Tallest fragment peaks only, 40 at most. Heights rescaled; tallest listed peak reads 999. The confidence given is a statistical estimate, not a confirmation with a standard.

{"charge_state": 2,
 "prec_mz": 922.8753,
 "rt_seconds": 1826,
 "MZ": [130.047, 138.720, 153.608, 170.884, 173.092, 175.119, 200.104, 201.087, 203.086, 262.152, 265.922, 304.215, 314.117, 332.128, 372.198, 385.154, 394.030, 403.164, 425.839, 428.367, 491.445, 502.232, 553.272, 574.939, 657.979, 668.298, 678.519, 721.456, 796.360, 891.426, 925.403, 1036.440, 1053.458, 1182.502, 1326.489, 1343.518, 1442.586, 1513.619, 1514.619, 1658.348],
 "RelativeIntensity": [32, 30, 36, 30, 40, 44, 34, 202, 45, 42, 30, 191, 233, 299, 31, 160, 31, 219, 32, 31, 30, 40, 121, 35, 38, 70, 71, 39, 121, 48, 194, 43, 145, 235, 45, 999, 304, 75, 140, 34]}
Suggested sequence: EAMAVC[Carbamidomethyl]EQ[Deamidated]EQDYQSR, 0.40; or none of these, 0.60
Neutral mass: 1843.736 Da
Fragment ions: {"1343.518": "y10", "1442.586": "y11", "332.128": "b3", "314.117": "b3-H2O", "403.164": "b4", "201.087": "b2", "925.403": "y7", "385.154": "b4-H2O", "553.272": "y4", "796.360": "y6", "1513.619": "y12", "668.298": "y5", "203.086": "internal AM", "1326.489": "y10-NH3", "175.119": "y1", "1036.440": "y8-H2O", "262.152": "y2", "173.092": "a2", "502.232": "b5", "372.198": "y3-H2O"}

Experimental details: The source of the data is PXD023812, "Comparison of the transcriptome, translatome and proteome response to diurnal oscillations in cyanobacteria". Material from Synechocystis sp. PCC 6803 substr. GT-I was analysed. The sample: strain: PCC 6803 substrain GT-I; material: cells; medium: BG-11; setting: turbidostat photobioreactor, artificial day-night light regime, 7% CO2. The proteins had been digested by trypsin. Acquisition: HCD on Q Exactive HF.